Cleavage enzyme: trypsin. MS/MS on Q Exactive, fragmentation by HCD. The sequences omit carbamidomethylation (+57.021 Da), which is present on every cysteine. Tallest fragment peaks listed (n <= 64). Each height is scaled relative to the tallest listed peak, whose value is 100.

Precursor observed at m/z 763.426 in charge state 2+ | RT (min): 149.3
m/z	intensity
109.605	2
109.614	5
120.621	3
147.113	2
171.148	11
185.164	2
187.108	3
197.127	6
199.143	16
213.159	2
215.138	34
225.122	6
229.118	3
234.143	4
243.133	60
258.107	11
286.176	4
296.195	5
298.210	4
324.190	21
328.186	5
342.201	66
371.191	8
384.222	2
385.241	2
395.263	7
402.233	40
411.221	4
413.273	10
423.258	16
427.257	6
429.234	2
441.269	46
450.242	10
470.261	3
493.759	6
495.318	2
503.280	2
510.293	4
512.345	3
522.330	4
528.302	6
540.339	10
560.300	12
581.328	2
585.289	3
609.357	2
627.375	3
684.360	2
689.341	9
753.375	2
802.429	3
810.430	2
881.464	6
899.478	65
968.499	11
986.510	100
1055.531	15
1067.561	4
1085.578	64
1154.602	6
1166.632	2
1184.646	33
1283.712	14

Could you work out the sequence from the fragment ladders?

Precursor m/z 763.426 at 2+ works out to 1524.837 Da neutral mass.

Start at 19.018 (water plus a proton) and follow the y series from the C-terminus:
y1 147.113: +128.095 = K
y2 234.143: +87.030 = S
y4 402.233: +168.090 = a gap (could be A + P, in either order)
y5 503.280: +101.047 = T
y6 560.300: +57.020 = G
y7 689.341: +129.041 = E
y8 802.429: +113.088 = L/I
y9 899.478: +97.049 = P
y10 986.510: +87.032 = S
y11 1085.578: +99.068 = V
y12 1184.646: +99.068 = V
y13 1283.712: +99.066 = V
How far from the last y ion to MH+? 242.13 = a gap (could be E + L/I, or K + N, in either order)

Series: b; read from: N-terminus; start: a proton (1.007):
b2 243.133: +242.126 = a gap (could be E + L/I, or K + N, in either order)
b3 342.201: +99.068 = V
b4 441.269: +99.068 = V
b5 540.339: +99.070 = V

Partial sequence: [242.126]VVVSPLEGT[168.090]SK. Mass does not tell L from I, so L stands for either.

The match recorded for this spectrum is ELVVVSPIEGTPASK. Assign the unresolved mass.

EL weighs 242.127, for the gap of 242.126.
PA weighs 168.090, for the gap of 168.090.
Its calculated mass is 1524.840 Da, and the precursor gives 1524.837.

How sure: 99%
Assignments: 147.113 [y1], 234.143 [y2], 402.233 [y4], 503.280 [y5], 560.300 [y6], 689.341 [y7], 802.429 [y8], 899.478 [y9], 450.242 [y9²⁺], 986.510 [y10], 493.759 [y10²⁺], 1085.578 [y11], 1184.646 [y12], 1283.712 [y13], 243.133 [b2], 342.201 [b3], 441.269 [b4], 540.339 [b5], 384.222 [y4-H2O], 881.464 [y9-H2O], 968.499 [y10-H2O], 1067.561 [y11-H2O], 1166.632 [y12-H2O], 225.122 [b2-H2O], 324.190 [b3-H2O], 423.258 [b4-H2O], 522.330 [b5-H2O], 609.357 [b6-H2O], 215.138 [a2], 413.273 [a4], 512.345 [a5], 171.148 [int VV-CO], 185.164 [int LV-CO], 187.108 [int VS], 199.143 [int VV], 213.159 [int LV], 286.176 [int VVS], 298.210 [int VVV], 385.241 [int VVVS]